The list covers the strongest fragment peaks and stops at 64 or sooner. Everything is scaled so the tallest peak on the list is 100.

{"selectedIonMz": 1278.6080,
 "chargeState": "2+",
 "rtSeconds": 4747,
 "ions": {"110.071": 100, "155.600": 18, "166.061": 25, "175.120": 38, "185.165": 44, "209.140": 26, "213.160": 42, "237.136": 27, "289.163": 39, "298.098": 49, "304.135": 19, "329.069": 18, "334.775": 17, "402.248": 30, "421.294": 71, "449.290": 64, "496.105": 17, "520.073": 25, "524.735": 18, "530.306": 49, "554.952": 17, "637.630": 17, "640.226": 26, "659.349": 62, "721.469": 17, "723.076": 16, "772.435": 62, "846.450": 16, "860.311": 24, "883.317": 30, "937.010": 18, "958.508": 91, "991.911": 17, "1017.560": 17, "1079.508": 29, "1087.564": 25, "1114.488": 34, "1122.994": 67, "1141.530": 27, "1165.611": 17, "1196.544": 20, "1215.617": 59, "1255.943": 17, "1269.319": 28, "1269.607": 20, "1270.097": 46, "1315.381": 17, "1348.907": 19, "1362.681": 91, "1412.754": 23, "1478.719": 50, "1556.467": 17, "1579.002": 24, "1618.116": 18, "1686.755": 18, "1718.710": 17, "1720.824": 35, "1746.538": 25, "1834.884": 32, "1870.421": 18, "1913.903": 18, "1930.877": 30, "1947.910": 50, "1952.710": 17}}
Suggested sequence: IVVHC(cam)NNNQDFQEWLEQLNR
Confidence in the match: 99%
Mods: carbamidomethylation on C5; Chemical formula: C110H166N34O35S; Calculated monoisotopic mass: 2555.1976 Da; Precursor mass error: +1.5 ppm; Bonds covered: 15 of 19; Measured neutral mass: 2555.201 Da; Order not shown by the fragments: I1-V2, N6-Q9
Peaks accounted for: {"imm H": 110.071, "y10": 1362.681, "y7": 958.508, "a4": 421.294, "y17^2": 1122.994, "b4": 449.290, "y6": 772.435, "y5": 659.349, "y9": 1215.617, "y15": 1947.910, "int. HC(cam)": 298.098, "y4": 530.306, "precursor-NH3^2": 1270.097, "a2": 185.165, "b2": 213.160, "y2": 289.163, "y1": 175.120, "y17-NH3^2": 1114.488, "y15-NH3": 1930.877, "y3": 402.248, "b9": 1079.508, "int. VH": 237.136, "int. VH-CO": 209.140, "y8": 1087.564, "precursor-H2O^2": 1269.607}

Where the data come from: This one is from Homo sapiens. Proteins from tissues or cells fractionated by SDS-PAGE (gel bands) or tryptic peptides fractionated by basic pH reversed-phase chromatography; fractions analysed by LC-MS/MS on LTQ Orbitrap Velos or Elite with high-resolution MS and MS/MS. Sample conditions: clinical group: histologically normal; time: adult; material: natural killer cells; extract: SDS-PAGE gel protein fractionation; method: gel fractionation, LTQ Orbitrap Elite; fraction: 09. The peptides come from proteins digested with trypsin. Fragmented using HCD.